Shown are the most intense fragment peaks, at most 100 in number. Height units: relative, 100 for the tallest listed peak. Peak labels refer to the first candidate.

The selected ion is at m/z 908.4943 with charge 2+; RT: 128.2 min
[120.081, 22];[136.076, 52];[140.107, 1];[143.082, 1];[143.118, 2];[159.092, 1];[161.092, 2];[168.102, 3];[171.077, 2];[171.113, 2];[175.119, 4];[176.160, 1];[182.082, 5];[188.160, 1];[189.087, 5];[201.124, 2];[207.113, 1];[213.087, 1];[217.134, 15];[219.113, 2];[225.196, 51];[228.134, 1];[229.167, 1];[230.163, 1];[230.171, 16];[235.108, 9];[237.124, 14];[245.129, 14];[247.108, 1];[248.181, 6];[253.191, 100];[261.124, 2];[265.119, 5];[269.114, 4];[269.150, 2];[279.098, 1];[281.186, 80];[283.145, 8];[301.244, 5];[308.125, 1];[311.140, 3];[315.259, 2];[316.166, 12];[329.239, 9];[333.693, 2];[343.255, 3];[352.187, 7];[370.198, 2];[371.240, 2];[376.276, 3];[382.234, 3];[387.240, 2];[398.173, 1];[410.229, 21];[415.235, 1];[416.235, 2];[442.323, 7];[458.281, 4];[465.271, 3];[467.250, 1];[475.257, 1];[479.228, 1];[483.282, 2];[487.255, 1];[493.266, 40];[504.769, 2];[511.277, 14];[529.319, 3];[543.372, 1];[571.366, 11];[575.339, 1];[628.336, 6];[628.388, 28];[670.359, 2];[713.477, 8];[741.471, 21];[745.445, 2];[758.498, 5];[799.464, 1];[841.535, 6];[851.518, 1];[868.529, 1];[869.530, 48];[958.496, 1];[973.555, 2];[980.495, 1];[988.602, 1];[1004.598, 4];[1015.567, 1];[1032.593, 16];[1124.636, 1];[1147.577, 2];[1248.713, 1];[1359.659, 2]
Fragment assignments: {"imm. Y": 136.076, "b6": 869.530, "b4": 628.388, "imm. F": 120.081, "b5": 741.471, "whole tag": 230.171, "b7": 1032.593, "internal PFA": 316.166, "b3": 571.366, "b1": 329.239, "a5": 713.477, "b2": 442.323, "a6": 841.535, "y1": 182.082, "a1": 301.244, "a7": 1004.598, "y2": 269.114, "internal YPFA": 479.228, "b7-NH3": 1015.567, "b6-H2O": 851.518, "a3": 543.372, "internal PFAV": 415.235}
Top candidate: [TMT6plex]-VLEGLQYPFAVTSY - almost certain, 99%
Modified residues: a TMT 6/10/11-plex tag on the N-terminus
Chemical formula: C84[13C]4H131N16[15N]O24
Calculated monoisotopic mass: 1814.9657 Da
Error: +4.6 ppm
Bond coverage: 9 of 13
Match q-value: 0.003
Source protein: Nidogen-1 (Nid1, P10493)
Location: 1144-1157
Taxon: Mus musculus
Measured neutral mass: 1814.974 Da
Termini: one end was not made by the enzyme
Residues the ladder does not order: P8-T12

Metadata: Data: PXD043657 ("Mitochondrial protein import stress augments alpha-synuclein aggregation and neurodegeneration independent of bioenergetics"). The sample is from Mus musculus. Sample details: material: spinal cord, Triton X-100 insoluble fraction; extract: 0.5% Triton X-100 insoluble fraction. Peptides were produced with trypsin as the protease. The instrument used was Orbitrap Fusion Lumos.